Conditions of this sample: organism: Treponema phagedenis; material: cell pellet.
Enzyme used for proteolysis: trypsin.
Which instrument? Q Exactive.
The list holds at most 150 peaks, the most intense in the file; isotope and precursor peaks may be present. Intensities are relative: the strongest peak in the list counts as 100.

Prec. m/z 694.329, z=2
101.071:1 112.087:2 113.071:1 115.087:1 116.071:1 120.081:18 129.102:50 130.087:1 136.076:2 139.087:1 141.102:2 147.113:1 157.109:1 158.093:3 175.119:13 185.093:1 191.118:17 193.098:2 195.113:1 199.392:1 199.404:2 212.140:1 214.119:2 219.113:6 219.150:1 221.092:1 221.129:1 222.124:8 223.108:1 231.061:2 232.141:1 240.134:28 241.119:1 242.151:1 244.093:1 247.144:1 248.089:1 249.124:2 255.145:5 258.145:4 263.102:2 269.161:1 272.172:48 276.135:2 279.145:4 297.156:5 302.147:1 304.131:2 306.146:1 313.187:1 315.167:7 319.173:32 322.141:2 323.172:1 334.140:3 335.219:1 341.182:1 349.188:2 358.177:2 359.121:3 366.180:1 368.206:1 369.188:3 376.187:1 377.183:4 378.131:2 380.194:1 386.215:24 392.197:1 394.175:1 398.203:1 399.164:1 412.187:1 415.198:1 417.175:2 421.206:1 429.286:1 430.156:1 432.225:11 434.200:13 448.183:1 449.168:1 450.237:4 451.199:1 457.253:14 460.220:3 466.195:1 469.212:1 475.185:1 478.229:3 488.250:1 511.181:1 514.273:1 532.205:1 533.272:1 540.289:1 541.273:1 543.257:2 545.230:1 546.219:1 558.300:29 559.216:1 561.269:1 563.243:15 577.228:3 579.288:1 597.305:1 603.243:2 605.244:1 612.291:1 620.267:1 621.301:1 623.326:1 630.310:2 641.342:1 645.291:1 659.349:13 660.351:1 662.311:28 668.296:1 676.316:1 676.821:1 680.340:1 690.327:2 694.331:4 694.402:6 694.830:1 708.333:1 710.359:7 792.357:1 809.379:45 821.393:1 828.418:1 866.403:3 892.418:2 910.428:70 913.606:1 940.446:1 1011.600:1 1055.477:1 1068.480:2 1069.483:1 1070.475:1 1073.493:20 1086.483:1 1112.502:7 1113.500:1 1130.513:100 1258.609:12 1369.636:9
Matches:
1) EKGYTFVEDSGR - firm
PTMs: none
Monoisotopic mass: 1386.6416 Da
Share of listed intensity explained: 58%
Source protein: Carbamate kinase (yqeA, A0A0B7GV03)
Location: 144-155
Precursor neutral mass: 1386.643 Da
Peak labels:
* 112.087 = imm R-NH3
* 120.081 = imm F
* 136.076 = imm Y
* 157.109 = y(1)-H2O
* 158.093 = y(1)-NH3
* 175.119 = y(1)
* 193.098 = internal GY-CO
* 219.150 = internal FV-CO
* 221.092 = internal GY
* 221.129 = internal TF-CO
* 232.141 = y(2)
* 240.134 = b(2)-H2O
* 241.119 = b(2)-NH3
* 247.144 = internal FV
* 249.124 = internal TF
* 258.145 = b(2)
* 297.156 = b(3)-H2O
* 302.147 = y(3)-NH3
* 304.131 = internal GYT-H2O
* 315.167 = b(3)
* 319.173 = y(3)
* 322.141 = internal GYT
* 349.188 = internal KGY
* 358.177 = internal FVE-H2O
* 376.187 = internal FVE
* 394.175 = internal YTF-H2O
* 412.187 = internal YTF
* 417.175 = y(4)-NH3
* 434.200 = y(4)
* 450.237 = a(4)
* 460.220 = b(4)-H2O
* 469.212 = internal GYTF
* 478.229 = b(4)
* 545.230 = y(5)-H2O
* 546.219 = y(5)-NH3
* 561.269 = b(5)-H2O
* 563.243 = y(5)
* 621.301 = y(11)-NH3²⁺
* 645.291 = y(6)-NH3
* 662.311 = y(6)
* 694.331 = precursor²⁺
* 694.830 = precursor²⁺ M+1
* 708.333 = b(6)-H2O
* 792.357 = y(7)-NH3
* 809.379 = y(7)
* 892.418 = y(8)-H2O
* 910.428 = y(8)
* 1055.477 = y(9)-H2O
* 1073.493 = y(9)
* 1112.502 = y(10)-H2O
* 1113.500 = y(10)-H2O M+1
* 1130.513 = y(10)
* 1258.609 = y(11)